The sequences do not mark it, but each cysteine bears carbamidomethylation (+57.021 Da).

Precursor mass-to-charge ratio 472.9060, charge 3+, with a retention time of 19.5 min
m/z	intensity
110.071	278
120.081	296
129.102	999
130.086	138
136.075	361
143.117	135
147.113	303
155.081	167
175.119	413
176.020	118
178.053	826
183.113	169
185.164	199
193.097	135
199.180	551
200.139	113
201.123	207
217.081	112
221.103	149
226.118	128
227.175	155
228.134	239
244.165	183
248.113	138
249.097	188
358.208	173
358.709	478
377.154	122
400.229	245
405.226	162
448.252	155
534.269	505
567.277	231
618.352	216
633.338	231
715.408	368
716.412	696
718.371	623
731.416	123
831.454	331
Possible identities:
1. QHQFDKVEMVR | probable
PTMs: none
Monoisotopic mass: 1415.6980 Da
Error: -1.3 ppm
Share of listed intensity explained: 21%
Bond coverage: 4 of 10
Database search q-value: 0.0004
Observed mass: 1415.696 Da
Peak identities: H immonium 110.071, F immonium 120.081, y1 175.119, b2-H2O 248.113, b2-NH3 249.097, b3-NH3 377.154, y3 405.226, y4 534.269, y5 633.338

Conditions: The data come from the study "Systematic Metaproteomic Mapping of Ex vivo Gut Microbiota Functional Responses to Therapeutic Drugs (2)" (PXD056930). Recorded for this sample: organism: human gut metagenome; material: feces (ex vivo cultured gut microbiota). Peptides were generated by digestion with trypsin. Precursors were fragmented using HCD; instrument: Orbitrap Exploris 480.